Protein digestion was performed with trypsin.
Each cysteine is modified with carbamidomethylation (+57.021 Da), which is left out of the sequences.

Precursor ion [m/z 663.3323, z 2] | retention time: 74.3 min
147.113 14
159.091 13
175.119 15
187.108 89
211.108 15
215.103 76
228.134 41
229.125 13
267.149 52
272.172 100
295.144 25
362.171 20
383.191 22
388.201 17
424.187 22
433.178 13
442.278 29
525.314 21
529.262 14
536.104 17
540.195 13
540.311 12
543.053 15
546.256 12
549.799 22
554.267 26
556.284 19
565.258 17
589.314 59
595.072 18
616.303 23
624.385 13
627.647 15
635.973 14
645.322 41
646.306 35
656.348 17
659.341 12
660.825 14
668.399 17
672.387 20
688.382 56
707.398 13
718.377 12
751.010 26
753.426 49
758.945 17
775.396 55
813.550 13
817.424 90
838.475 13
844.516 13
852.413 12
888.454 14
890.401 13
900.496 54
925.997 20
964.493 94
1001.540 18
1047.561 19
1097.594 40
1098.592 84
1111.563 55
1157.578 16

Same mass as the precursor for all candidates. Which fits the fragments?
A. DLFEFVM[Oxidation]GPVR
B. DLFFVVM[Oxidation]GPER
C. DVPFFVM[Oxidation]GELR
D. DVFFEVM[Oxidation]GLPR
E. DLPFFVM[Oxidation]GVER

Choice D (DVFFEVM[Oxidation]GLPR). Matches (b and y ions) = 1 for A, 1 for B, 5 for C, 11 for D and 1 for E.

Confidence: 0.99
Explained peaks:
y1: 175.119
y2: 272.172
y4: 442.278
y5: 589.314
y6: 688.382
y7: 817.424
y8: 964.493
y9: 1111.563
y9^2: 556.284
b2: 215.103
b3: 362.171
y5-64: 525.314
y6-64: 624.385
y7-64: 753.426
y8-64: 900.496
y9-64: 1047.561
a2: 187.108
int(FFE): 424.187
int(EVM[Oxidation]G): 433.178